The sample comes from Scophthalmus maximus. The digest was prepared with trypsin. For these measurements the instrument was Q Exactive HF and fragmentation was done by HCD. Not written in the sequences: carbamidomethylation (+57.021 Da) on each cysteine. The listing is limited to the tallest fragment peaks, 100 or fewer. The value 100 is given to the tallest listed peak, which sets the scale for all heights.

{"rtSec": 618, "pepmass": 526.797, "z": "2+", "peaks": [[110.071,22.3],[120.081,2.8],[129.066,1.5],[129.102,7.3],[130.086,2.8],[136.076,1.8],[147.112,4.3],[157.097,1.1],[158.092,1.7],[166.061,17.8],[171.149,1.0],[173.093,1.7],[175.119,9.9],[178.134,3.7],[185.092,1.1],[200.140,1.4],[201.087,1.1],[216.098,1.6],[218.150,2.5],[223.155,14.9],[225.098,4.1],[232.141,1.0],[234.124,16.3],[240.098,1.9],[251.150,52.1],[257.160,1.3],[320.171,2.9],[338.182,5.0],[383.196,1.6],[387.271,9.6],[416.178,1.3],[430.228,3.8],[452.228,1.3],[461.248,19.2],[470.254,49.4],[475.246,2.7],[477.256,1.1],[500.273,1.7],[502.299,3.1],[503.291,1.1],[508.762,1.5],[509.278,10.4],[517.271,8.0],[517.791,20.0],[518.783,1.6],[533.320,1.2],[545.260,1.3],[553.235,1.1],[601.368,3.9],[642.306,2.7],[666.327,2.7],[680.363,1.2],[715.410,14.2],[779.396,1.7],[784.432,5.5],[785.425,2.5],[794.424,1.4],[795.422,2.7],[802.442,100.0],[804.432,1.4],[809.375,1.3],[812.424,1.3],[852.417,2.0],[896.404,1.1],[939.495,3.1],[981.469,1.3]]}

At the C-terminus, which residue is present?
It is arginine (R).

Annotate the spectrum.
175.119 → y1
387.271 → y3
502.299 → y4
601.368 → y5
715.410 → y6
802.442 → y7
939.495 → y8
470.254 → y8²⁺
251.150 → b2
338.182 → b3
452.228 → b4
666.327 → b6
158.092 → y1-NH3
257.160 → y2-NH3
784.432 → y7-H2O
461.248 → y8-H2O²⁺
320.171 → b3-H2O
223.155 → a2
517.791 → precursor-H2O²⁺
225.098 → int HS
416.178 → int SNVD
110.071 → imm(H)

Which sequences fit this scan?
LHSNVDIVR, probability 0.99

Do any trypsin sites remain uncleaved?
None were missed.

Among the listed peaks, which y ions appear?
y1, y3, y4, y5, y6, y7 and y8.